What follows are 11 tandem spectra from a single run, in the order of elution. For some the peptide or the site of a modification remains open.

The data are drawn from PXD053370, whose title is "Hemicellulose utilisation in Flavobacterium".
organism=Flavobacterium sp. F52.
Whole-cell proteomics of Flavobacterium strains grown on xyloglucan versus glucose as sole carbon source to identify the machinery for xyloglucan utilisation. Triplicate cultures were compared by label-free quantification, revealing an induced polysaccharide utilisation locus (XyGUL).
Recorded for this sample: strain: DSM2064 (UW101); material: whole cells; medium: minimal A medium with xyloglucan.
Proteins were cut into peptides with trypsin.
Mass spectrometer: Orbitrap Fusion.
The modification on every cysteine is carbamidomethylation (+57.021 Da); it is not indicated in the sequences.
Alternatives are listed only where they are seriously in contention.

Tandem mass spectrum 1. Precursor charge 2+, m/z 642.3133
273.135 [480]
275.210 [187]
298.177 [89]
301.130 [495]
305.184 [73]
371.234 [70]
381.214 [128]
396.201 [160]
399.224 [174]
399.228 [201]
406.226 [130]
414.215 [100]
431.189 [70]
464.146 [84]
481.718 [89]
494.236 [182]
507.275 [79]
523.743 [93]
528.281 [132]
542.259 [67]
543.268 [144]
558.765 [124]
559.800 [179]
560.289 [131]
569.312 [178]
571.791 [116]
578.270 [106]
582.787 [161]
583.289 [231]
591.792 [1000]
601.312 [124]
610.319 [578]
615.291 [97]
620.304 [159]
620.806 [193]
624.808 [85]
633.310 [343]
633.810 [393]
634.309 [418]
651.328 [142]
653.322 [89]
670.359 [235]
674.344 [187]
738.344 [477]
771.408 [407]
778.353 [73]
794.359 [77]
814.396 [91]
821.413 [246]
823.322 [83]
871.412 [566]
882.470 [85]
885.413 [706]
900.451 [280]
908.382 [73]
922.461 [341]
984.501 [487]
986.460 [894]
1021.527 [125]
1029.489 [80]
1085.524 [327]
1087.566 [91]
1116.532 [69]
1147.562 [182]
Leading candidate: TPVTFSNM[+15.9949]DKK
Certainty: 0.90
Mods: oxidation on M8 | Formula: C55H90N14O19S
Fragment ions:
  275.210 y2
  738.344 y6
  885.413 y7
  986.460 y8
  1085.524 y9
  543.268 y9++
  591.792 y10++
  298.177 b3
  399.224 b4
  674.344 y6-CH4SO
  821.413 y7-CH4SO
  922.461 y8-CH4SO
  1021.527 y9-CH4SO
  559.800 y10-CH4SO++
  582.787 y10-H2O++
  381.214 b4-H2O
  528.281 b5-H2O
  610.319 precursor-CH4SO++
  633.310 precursor-H2O++
  633.810 precursor-NH3++
  464.146 internal-SNM[+15.9949]D
  583.289 y10-H2O++ isotope
  634.309 precursor-NH3++ isotope
Apparently also in the isolation window: HYIGYGSTTTGK, charge 2, m/z 642.81; its peaks: b2 301.130, y3 305.184, y4 406.226, b3 414.215, y5 507.275, y7 651.328, b7 778.353, y8 814.396, y9 871.412, y10 984.501, y11 1147.562

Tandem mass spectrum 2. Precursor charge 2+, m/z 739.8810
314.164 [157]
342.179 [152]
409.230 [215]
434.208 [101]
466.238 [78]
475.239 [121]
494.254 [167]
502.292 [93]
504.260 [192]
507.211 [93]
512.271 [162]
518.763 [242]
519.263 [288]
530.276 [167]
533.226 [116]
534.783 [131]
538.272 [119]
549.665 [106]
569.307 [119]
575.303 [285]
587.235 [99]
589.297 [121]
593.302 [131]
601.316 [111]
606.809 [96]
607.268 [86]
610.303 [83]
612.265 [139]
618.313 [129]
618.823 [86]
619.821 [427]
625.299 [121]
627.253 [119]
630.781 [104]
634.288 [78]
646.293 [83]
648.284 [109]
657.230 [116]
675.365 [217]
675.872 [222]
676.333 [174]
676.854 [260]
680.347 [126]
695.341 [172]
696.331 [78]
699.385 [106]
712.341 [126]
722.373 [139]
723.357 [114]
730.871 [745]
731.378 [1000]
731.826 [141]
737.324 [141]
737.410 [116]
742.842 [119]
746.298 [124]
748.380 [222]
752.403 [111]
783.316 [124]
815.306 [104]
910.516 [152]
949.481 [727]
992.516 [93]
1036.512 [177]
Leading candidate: EISLSPDKAEHPR
Certainty: 0.99
Mods: none | Formula: C63H103N19O22
Fragment ions:
  409.230 y3
  538.272 y4
  737.410 y6
  949.481 y8
  475.239 y8++
  1036.512 y9
  518.763 y9++
  575.303 y10++
  618.823 y11++
  675.365 y12++
  530.276 b5
  466.238 y8-H2O++
  610.303 y11-NH3++
  512.271 b5-H2O
  730.871 precursor-H2O++
  731.378 precursor-NH3++
  519.263 y9++ isotope
  675.872 y12++ isotope

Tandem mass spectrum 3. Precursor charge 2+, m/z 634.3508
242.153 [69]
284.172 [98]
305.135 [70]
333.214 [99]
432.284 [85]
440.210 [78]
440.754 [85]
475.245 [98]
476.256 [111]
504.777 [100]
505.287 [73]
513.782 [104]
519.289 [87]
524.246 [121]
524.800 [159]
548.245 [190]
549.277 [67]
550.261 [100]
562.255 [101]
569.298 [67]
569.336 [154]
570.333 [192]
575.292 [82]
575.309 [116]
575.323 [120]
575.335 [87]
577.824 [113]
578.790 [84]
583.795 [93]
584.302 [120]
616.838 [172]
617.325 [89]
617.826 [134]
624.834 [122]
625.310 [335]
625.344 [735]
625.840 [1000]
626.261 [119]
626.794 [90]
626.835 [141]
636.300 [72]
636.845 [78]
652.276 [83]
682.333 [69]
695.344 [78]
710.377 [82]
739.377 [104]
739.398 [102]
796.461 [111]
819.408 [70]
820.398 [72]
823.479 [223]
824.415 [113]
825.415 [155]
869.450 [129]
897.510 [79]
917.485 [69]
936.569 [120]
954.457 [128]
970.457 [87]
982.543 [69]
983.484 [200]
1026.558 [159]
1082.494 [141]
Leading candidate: QLETNIHVVSK
Certainty: 0.99
Mods: none | Formula: C55H94N16O18
Fragment ions:
  333.214 y3
  432.284 y4
  569.336 y5
  796.461 y7
  897.510 y8
  1026.558 y9
  513.782 y9++
  570.333 y10++
  242.153 b2
  440.754 y8-NH3++
  504.777 y9-H2O++
  682.333 b6-NH3
  819.408 b7-NH3
  917.485 b8-H2O
  625.344 precursor-H2O++
  625.840 precursor-NH3++

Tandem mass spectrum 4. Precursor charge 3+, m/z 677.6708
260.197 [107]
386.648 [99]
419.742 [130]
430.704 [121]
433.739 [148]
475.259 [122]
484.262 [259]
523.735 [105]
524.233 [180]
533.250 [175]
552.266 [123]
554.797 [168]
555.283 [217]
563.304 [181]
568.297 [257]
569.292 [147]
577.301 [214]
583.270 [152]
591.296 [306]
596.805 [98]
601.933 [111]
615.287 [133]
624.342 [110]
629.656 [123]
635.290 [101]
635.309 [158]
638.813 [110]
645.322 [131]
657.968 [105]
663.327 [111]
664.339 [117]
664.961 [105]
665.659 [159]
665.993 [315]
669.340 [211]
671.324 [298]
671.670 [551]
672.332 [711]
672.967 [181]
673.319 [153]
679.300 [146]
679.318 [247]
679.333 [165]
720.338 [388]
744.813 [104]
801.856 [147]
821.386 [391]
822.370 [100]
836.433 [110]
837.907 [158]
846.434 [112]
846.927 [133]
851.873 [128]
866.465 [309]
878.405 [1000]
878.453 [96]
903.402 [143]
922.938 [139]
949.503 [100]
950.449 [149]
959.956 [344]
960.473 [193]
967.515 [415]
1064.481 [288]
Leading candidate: LGNKPNLETWGTESEDLK
Certainty: 0.90
Mods: none | Formula: C88H139N23O32
Fragment ions:
  260.197 y2
  591.296 y5
  720.338 y6
  821.386 y7
  878.405 y8
  1064.481 y9
  583.270 y10++
  624.342 b6
  866.465 b8
  433.739 b8++
  967.515 b9
  484.262 b9++
  577.301 b10++
  430.704 y8-H2O++
  524.233 y9-NH3++
  950.449 y17-H2O++
  949.503 b9-H2O
  475.259 b9-H2O++
  568.297 b10-H2O++
  596.805 b11-H2O++
  671.670 precursor-H2O+++

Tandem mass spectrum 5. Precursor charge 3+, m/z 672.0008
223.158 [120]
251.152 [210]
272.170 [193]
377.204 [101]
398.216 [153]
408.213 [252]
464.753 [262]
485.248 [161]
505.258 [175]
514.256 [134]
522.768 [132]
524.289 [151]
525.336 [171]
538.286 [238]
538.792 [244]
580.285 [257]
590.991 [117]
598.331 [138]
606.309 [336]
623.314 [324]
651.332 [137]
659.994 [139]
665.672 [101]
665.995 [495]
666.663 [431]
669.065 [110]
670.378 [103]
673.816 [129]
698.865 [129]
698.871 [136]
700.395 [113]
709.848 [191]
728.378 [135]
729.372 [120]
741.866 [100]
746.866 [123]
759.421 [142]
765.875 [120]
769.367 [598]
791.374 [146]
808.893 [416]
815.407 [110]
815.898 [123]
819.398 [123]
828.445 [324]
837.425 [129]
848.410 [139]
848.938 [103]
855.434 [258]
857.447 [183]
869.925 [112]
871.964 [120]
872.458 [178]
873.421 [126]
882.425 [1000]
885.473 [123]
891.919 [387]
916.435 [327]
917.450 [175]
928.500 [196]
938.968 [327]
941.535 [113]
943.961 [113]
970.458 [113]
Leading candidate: HLFSLAGEDKFYTAGTEK
Certainty: 0.99
Mods: none | Formula: C92H136N22O29
Fragment ions:
  377.204 y3
  505.258 y5
  606.309 y6
  769.367 y7
  916.435 y8
  522.768 y9++
  580.285 y10++
  808.893 y15++
  882.425 y16++
  938.968 y17++
  251.152 b2
  398.216 b3
  485.248 b4
  598.331 b5
  855.434 b8
  970.458 b9
  623.314 b11++
  819.398 b15++
  869.925 b16++
  514.256 y9-NH3++
  873.421 y16-H2O++
  837.425 b8-H2O
  746.866 b13-NH3++
  223.158 a2
  665.995 precursor-H2O+++

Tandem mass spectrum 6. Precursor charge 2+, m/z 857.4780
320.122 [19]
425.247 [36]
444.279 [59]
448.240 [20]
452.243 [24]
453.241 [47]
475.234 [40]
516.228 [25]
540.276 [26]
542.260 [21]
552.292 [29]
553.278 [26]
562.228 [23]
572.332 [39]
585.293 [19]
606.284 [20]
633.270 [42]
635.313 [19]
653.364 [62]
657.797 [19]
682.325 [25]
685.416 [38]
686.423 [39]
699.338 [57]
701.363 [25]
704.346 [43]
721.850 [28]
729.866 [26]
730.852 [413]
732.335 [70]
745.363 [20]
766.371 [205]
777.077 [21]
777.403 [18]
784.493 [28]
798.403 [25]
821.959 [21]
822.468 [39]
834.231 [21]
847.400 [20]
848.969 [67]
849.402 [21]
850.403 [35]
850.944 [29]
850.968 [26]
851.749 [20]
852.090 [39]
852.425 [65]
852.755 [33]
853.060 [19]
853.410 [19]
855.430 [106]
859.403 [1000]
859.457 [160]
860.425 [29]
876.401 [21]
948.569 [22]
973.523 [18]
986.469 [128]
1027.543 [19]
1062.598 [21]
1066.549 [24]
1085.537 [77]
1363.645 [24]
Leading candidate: APANVSLNYVIQPTVK
Certainty: 0.90
Mods: none | Formula: C78H128N20O23
Fragment ions:
  444.279 y4
  572.332 y5
  685.416 y6
  784.493 y7
  821.959 y15++
  453.241 b5
  540.276 b6
  653.364 b7
  425.247 a5
  848.969 precursor-NH3++
  822.468 y15++ isotope

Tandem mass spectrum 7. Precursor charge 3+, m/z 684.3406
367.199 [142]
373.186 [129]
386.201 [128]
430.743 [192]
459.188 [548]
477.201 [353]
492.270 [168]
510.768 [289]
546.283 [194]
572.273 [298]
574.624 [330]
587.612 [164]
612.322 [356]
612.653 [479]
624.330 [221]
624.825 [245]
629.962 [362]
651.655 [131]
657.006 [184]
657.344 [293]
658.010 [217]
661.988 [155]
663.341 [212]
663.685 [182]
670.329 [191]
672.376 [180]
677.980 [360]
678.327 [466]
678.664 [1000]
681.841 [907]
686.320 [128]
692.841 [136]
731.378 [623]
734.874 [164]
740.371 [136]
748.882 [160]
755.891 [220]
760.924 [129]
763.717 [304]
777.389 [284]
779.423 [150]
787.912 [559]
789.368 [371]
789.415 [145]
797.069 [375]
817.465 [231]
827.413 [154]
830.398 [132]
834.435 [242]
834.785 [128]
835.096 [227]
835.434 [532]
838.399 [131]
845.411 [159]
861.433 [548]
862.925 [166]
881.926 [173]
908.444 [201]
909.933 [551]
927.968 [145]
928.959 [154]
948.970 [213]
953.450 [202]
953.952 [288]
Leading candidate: ESLM[+15.9949]LVDGVAPNHPELWK
Certainty: 0.90
Mods: oxidation on M4 | Formula: C92H143N23O28S
Fragment ions:
  672.376 y5
  510.768 y8++
  546.283 y9++
  624.330 y11++
  681.841 y12++
  731.378 y13++
  787.912 y14++
  861.433 y15++
  574.624 y15+++
  612.322 y16+++
  477.201 b4
  459.188 b4-H2O
  572.273 b5-H2O
  678.664 precursor-NH3+++
  612.653 y16+++ isotope

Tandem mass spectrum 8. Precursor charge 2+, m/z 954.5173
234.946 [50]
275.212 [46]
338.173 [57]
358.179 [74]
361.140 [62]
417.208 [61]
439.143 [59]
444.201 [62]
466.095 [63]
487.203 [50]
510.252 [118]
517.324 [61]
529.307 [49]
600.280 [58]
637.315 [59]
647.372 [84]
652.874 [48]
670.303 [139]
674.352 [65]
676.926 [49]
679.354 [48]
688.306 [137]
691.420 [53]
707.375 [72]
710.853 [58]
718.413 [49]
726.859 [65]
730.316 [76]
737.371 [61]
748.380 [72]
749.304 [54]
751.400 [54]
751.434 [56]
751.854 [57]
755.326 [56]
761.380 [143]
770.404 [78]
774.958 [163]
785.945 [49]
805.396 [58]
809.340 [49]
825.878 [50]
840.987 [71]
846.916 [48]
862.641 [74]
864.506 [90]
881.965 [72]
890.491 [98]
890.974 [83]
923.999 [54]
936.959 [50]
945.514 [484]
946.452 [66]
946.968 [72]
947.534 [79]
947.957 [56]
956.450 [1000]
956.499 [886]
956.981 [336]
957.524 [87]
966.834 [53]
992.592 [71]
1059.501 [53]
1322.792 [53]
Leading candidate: ETELNTLDKLEAYIKK
Certainty: 0.90
Mods: none | Formula: C85H142N20O29
Fragment ions:
  275.212 y2
  751.434 y6
  864.506 y7
  718.413 y12++
  774.958 y13++
  688.306 b6
  679.354 b12++
  652.874 y11-NH3++
  670.303 b6-H2O
  945.514 precursor-H2O++

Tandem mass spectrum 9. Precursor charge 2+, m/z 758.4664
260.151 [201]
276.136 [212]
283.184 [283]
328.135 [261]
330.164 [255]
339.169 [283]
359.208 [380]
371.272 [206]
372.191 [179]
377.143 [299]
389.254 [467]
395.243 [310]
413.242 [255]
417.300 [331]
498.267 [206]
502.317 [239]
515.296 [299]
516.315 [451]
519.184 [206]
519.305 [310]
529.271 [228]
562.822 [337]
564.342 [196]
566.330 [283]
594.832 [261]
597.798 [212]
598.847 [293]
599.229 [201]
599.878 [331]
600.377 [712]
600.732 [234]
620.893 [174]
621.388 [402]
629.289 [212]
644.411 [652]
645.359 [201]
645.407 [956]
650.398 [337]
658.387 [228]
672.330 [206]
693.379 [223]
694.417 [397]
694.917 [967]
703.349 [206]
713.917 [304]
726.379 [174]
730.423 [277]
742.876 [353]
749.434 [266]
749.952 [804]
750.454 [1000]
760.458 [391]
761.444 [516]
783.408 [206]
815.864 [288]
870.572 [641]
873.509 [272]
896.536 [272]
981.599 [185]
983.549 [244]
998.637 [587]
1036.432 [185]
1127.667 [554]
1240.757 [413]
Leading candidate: KFLEQILLDLKR
Certainty: 0.99
Mods: none | Formula: C71H122N18O18
Fragment ions:
  644.411 y5
  870.572 y7
  998.637 y8
  1127.667 y9
  564.342 y9++
  1240.757 y10
  620.893 y10++
  694.417 y11++
  389.254 b3
  981.599 y8-NH3
  598.847 b10-NH3++
  749.952 precursor-NH3++
  750.454 precursor-NH3++ isotope

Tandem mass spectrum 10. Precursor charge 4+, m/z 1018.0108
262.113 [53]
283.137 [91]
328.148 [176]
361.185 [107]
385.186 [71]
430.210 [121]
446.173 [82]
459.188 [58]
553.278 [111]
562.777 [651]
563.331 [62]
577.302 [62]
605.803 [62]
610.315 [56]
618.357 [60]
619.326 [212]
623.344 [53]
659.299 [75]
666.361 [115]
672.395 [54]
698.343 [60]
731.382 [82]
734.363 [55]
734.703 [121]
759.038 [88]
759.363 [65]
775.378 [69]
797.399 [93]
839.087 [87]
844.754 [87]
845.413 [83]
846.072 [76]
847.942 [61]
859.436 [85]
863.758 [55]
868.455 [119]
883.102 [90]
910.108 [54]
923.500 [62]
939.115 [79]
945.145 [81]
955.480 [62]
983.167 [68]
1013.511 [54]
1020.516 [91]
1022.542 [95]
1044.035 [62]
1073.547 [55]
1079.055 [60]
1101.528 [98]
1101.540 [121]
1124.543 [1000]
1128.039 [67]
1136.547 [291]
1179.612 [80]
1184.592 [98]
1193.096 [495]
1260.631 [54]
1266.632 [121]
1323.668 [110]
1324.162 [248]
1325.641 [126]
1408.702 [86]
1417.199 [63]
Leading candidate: NNSEITILHMLELPHQTNDAIFGGVSIPETMLFMQK
Certainty: 0.90
Mods: none | Formula: C180H286N46O55S3
Fragment ions:
  553.278 y4
  666.361 y5
  797.399 y6
  1124.543 y9
  562.777 y9++
  619.326 y10++
  659.299 b6
  1022.542 b9
  1266.632 b11
  698.343 b12++
  734.363 b19+++
  1136.547 b20++
  1193.096 b21++
  844.754 b22+++
  863.758 b23+++
  1323.668 b24++
  610.315 y10-H2O++
  868.455 b8-NH3
  1128.039 b20-NH3++
  1184.592 b21-NH3++
  1013.511 precursor-H2O++++
  328.148 internal-PET
  361.185 internal-FGGV
  459.188 internal-PETM
  734.703 b19+++ isotope
  1324.162 b24++ isotope

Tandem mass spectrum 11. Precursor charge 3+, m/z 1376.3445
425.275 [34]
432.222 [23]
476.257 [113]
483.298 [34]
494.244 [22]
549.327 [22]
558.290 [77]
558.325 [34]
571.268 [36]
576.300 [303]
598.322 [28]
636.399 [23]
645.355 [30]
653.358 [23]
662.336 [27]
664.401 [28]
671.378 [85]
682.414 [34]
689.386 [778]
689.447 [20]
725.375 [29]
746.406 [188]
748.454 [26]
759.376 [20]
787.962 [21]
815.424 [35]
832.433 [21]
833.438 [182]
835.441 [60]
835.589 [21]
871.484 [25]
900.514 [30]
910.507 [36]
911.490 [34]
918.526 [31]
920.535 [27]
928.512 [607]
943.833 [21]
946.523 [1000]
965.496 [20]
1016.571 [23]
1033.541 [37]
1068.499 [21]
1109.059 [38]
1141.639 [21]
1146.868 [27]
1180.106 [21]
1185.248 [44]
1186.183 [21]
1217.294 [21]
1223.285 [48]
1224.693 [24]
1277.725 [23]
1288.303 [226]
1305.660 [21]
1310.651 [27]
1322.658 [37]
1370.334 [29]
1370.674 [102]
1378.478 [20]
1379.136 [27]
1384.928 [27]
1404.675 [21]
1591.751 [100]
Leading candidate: YTPTLLGSIPFMGEAEAAEVVEAANAAYDKGQGLWPTMK
Certainty: 0.60
Fragment ions:
  476.257 y4
  662.336 y5
  832.433 y7
  1310.651 y25++
  1288.303 y37+++
  576.300 b5
  689.386 b6
  746.406 b7
  833.438 b8
  946.523 b9
  558.290 b5-H2O
  671.378 b6-H2O
  815.424 b8-H2O
  928.512 b9-H2O
  918.526 a9
  1370.334 precursor-H2O+++
  1370.674 precursor-NH3+++
  425.275 internal-PTLL